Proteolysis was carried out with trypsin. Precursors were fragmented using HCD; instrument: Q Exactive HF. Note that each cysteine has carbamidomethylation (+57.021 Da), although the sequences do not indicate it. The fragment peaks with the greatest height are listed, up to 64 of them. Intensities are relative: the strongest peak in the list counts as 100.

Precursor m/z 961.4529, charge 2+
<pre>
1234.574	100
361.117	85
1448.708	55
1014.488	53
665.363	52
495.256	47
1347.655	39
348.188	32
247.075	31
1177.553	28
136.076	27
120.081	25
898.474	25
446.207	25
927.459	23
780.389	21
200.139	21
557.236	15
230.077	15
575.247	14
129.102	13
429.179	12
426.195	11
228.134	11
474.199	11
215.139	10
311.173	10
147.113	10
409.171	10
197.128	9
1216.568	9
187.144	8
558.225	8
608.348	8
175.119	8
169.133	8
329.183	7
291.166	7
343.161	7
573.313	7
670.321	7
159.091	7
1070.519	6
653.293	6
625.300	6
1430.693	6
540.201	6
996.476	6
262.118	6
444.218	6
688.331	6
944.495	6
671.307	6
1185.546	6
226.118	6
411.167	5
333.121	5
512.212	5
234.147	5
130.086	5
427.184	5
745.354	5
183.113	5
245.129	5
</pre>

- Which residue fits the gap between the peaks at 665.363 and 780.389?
  The distance between the peaks is 115.026, which fits the residue mass of aspartate (D), 115.027.

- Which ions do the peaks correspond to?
  * 147.113 = y1
* 234.147 = y2
* 291.166 = y3
* 348.188 = y4
* 495.256 = y5
* 665.363 = y7
* 780.389 = y8
* 927.459 = y9
* 1014.488 = y10
* 1177.553 = y11
* 1234.574 = y12
* 1347.655 = y13
* 1448.708 = y14
* 247.075 = b2
* 361.117 = b3
* 474.199 = b4
* 575.247 = b5
* 688.331 = b6
* 745.354 = b7
* 129.102 = y1-H2O
* 130.086 = y1-NH3
* 996.476 = y10-H2O
* 1216.568 = y12-H2O
* 1430.693 = y14-H2O
* 557.236 = b5-H2O
* 558.225 = b5-NH3
* 670.321 = b6-H2O
* 671.307 = b6-NH3
* 333.121 = a3
* 446.207 = a4
* 187.144 = int. IT-CO
* 197.128 = int. IT-H2O
* 200.139 = int. NI-CO
* 215.139 = int. IT
* 228.134 = int. NI
* 230.077 = int. DN
* 262.118 = int. FGG
* 311.173 = int. NIT-H2O
* 329.183 = int. NIT
* 343.161 = int. DNI
* 120.081 = F immonium
* 136.076 = Y immonium

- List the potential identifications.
  MDNITLGYSFDGLFGGSK
Conf.: confident, 99%

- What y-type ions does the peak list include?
  y1, y2, y3, y4, y5, y7, y8, y9, y10, y11, y12, y13 and y14.

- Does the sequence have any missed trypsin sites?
  Zero.